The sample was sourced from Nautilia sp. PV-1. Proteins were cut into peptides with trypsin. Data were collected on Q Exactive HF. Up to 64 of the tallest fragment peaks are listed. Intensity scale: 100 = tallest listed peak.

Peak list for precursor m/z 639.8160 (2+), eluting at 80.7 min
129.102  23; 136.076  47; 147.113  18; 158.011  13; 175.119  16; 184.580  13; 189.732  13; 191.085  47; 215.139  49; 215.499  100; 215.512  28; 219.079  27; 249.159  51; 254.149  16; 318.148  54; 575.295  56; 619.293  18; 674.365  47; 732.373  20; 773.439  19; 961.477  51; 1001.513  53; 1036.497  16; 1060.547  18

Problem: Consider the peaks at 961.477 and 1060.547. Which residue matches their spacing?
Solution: A difference of 99.070 is observed; it matches valine (V), residue mass 99.068.

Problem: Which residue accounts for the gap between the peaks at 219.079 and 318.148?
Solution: The spacing comes out at 99.069. That corresponds to valine (V), residue mass 99.068.

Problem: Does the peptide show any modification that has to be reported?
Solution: Yes. Present: oxidation on M1.

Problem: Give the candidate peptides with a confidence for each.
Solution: M(+15.99)AVTQIEDDLK [secure]

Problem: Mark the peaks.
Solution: 147.113 (y1 +K), 619.293 (y5), 732.373 (y6 +I), 961.477 (y8 +TQ), 1060.547 (y9 +V), 219.079 (b2 +M(+15.99)A), 318.148 (b3 +V), 129.102 (y1-H2O), 254.149 (b3-CH4SO), 191.085 (a2)

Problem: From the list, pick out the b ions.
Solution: b2 and b3.

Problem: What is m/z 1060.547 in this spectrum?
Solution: The annotation at m/z 1060.547 is y9, which stands for the last 9 residues (VTQIEDDLK), charge 1+.

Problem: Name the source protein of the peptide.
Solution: Acriflavin resistance protein (NAMH_0870, B9L9G5, Nautilia profundicola), residues 63 to 73.